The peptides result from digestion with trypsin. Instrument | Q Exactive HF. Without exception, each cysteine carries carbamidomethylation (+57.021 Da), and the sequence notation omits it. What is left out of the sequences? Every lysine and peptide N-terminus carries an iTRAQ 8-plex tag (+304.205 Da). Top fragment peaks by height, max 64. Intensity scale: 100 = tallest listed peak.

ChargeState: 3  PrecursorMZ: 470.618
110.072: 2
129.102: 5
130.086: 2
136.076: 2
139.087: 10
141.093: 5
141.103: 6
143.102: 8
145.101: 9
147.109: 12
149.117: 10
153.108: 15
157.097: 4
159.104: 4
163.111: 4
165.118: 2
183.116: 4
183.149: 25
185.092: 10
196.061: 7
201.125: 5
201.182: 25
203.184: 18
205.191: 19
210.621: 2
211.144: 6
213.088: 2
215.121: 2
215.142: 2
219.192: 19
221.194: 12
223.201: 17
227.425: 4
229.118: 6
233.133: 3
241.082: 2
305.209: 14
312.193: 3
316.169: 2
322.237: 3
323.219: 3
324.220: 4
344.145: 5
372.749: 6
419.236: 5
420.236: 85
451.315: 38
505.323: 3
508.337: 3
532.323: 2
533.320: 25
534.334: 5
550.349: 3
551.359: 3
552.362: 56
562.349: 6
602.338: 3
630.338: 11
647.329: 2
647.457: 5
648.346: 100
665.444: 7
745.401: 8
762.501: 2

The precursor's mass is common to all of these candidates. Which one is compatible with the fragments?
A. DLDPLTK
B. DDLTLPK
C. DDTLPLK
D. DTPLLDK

A - DLDPLTK. Matching b and y ions: 8 for A, 4 for B, 2 for C and 2 for D.

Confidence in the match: secure, 99%
Peak annotations: 183.149 (int. PL-CO) | 211.144 (int. PL) | 229.118 (int. LD) | 305.209 (cleaved tag) | 324.220 (y3-H2O(2+)) | 372.749 (y4-H2O(2+)) | 420.236 (b1) | 451.315 (y1) | 505.323 (a2) | 533.320 (b2) | 552.362 (y2) | 630.338 (b3-H2O) | 648.346 (b3) | 665.444 (y3) | 745.401 (b4) | 762.501 (y4)